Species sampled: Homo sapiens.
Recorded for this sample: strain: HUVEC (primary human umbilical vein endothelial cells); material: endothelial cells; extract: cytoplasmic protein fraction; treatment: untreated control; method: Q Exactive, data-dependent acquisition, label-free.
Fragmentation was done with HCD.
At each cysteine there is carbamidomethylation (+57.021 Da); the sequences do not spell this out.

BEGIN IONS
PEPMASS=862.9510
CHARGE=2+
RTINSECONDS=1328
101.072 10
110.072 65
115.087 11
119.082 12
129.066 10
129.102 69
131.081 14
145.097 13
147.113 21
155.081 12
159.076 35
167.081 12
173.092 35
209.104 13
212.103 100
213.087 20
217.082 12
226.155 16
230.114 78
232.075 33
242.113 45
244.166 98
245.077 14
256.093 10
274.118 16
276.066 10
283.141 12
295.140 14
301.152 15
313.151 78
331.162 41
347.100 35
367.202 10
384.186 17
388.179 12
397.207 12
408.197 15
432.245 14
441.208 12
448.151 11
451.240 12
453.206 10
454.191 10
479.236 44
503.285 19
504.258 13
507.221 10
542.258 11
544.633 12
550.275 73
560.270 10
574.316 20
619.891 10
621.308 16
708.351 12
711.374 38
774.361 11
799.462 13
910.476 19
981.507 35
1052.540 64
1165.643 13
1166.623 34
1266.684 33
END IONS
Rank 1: ASATQTIAAAQHAASTPK (very strong, 99%)
PTMs: none
Formula: C72H121N23O26
Theoretical neutral mass: 1723.8853 Da
Bond coverage: 14 of 17
Measured neutral mass: 1723.887 Da
Residues whose order the peaks leave open: A1-S2, A10-Q11, S15-T16
Peak assignments:
147.113  y1
244.166  y2
432.245  y4
503.285  y5
574.316  y6
711.374  y7
910.476  y9
981.507  y10
1052.540  y11
1165.643  y12
1266.684  y13
159.076  b2
230.114  b3
331.162  b4
560.270  b6
129.102  y1-18
226.155  y2-18
212.103  b3-18
313.151  b4-18
441.208  b5-18
542.258  b6-18
131.081  a2
145.097  int(AT-28)
155.081  int(AT-18)
173.092  int(AT)
209.104  int(HA)
283.141  int(ATQ-18)
301.152  int(ATQ)
408.197  int(AAQH)
101.072  imm(Q)
110.072  imm(H)